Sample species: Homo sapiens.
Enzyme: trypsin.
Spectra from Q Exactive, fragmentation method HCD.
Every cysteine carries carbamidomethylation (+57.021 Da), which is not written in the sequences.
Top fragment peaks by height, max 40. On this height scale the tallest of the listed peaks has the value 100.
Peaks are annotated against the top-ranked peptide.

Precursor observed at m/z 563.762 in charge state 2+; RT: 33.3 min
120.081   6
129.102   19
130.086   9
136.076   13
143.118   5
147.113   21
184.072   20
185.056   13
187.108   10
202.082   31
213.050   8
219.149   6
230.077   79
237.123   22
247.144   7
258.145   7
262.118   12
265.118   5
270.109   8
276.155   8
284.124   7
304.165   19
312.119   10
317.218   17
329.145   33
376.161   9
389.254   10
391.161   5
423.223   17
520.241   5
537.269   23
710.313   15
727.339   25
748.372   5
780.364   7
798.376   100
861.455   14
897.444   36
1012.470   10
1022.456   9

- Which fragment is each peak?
  147.113 [y(1) +K], 276.155 [y(2) +E], 423.223 [y(3) +F], 537.269 [y(4) +N], 727.339 [y(5) +W(kyn)], 798.376 [y(6) +A], 897.444 [y(7) +V], 1012.470 [y(8) +D], 230.077 [b(2) +ND], 329.145 [b(3) +V], 129.102 [y(1)-H2O], 130.086 [y(1)-NH3], 258.145 [y(2)-H2O], 520.241 [y(4)-NH3], 710.313 [y(5)-NH3], 780.364 [y(6)-H2O], 213.050 [b(2)-NH3], 312.119 [b(3)-NH3], 202.082 [a(2)], 262.118 [int. AW(kyn)], 376.161 [int. AW(kyn)N], 391.161 [int. NFE], 120.081 [imm F]

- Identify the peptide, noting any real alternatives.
  NDVAW(kyn)NFEK
Match confidence: fairly high

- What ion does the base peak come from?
  m/z 798.376 is due to y(6), that is, the last 6 residues (AWNFEK), charge 1+.